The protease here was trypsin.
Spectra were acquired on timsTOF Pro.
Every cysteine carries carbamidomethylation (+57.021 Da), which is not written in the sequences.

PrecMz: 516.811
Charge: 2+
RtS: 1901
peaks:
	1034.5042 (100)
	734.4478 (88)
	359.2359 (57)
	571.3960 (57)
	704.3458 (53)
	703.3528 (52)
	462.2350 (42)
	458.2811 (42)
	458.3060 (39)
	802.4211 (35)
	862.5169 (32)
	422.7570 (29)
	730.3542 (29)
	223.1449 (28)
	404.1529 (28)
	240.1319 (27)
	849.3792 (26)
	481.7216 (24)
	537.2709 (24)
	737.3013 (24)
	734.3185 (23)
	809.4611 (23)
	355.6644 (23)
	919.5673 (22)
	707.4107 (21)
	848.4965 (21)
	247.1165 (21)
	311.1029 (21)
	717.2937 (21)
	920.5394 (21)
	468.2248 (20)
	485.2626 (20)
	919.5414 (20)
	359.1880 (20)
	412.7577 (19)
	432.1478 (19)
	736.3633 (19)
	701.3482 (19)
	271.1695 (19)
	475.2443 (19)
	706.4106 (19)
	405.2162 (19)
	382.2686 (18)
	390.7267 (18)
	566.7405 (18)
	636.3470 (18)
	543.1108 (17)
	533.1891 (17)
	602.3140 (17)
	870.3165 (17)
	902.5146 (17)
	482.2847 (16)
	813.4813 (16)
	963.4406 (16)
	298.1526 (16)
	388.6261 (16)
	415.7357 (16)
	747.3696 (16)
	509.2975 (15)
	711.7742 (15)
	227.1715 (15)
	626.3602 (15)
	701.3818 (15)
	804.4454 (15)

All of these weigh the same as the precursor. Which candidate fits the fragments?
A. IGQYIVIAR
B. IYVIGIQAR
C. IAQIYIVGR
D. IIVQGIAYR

IGQYIVIAR, choice A. Matched b and y ion counts: 7 for A, 1 for B, 2 for C and 2 for D.

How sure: 99%
Assigned peaks:
m/z 359.2359: y3
m/z 458.3060: y4
m/z 571.3960: y5
m/z 734.4478: y6
m/z 862.5169: y7
m/z 919.5414: y8
m/z 462.2350: b4
m/z 902.5146: y8-NH3
m/z 405.2162: int(QYI)
m/z 920.5394: y8 M+1